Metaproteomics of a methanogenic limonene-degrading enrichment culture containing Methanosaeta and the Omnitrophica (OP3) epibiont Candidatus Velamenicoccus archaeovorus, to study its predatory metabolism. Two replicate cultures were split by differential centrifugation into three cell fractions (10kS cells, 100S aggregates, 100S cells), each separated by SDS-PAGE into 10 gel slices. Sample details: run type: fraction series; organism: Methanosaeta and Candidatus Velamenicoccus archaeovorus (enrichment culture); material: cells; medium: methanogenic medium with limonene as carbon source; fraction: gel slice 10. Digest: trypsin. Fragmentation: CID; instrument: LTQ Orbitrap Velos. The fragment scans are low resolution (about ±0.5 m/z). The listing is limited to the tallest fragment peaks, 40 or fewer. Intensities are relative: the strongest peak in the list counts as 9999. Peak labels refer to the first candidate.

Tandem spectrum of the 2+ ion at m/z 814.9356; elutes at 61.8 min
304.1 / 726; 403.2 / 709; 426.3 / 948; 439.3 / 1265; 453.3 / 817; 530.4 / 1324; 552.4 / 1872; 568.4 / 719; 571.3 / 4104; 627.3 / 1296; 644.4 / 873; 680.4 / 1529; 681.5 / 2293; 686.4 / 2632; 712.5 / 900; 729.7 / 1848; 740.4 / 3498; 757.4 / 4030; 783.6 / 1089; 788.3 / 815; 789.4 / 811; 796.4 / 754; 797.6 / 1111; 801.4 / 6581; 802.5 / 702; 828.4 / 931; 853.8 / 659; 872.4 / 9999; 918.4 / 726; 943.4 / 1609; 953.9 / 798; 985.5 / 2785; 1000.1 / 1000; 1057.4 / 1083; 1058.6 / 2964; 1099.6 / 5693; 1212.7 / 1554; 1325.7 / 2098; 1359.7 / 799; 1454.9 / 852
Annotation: 304.1: y2; 403.2: y3; 571.3: y5; 686.4: y6; 801.4: y7; 872.4: y8; 985.5: y9; 1099.6: y10; 1212.7: y11; 1359.7: y12; 680.4: y12^2; 530.4: b5; 644.4: b6; 757.4: b7; 828.4: b8; 1058.6: b10; 1325.7: b13; 1454.9: b14; 627.3: b6-NH3; 740.4: b7-NH3; 802.5: y7 M+1
Top hit: AVVFLNLADDPAVER
ID confidence: very high
Modified residues: none
Mass error: -0.2 ppm
Matched intensity: 73%
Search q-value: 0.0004
Observed mass: 1627.857 Da
Order not fixed by the main ion series: A1-V3, P11-A12